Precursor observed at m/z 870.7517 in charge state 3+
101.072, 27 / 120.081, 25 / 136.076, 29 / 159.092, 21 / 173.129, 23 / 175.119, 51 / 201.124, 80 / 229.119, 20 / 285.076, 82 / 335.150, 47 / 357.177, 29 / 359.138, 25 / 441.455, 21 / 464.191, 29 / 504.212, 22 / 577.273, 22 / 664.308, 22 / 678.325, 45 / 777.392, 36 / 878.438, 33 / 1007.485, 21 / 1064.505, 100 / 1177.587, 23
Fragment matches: 101.07 is imm. Q, 175.12 is y1, 201.12 is a2, 229.12 is b2, 335.15 is y2, 357.18 is b3, 464.19 is y3, 504.21 is b4, 577.27 is y4, 678.33 is y5, 777.39 is y6, 878.44 is y7, 1007.49 is y8, 1064.51 is y9, 1177.59 is y10
Likeliest peptide: DIQM[Oxidation]TQSPASLSASLGETVTIEC[Carbamidomethyl]R (confidence 85%); or something unlisted (confidence 15%)
Calculated monoisotopic mass: 2609.2313 Da
Error: +0.8 ppm
Explained intensity: 70%
Bonds covered: 13 of 23
Precursor neutral mass: 2609.233 Da
Order taken from the database: D1-I2, T5-S14

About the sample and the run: The origin of the sample is Rattus norvegicus. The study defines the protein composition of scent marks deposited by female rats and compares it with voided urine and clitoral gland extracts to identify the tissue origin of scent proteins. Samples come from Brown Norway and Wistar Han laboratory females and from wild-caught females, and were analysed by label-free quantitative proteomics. Recorded for this sample: method: nanoLC-MS/MS, data-dependent acquisition, label-free. Cleaved with trypsin.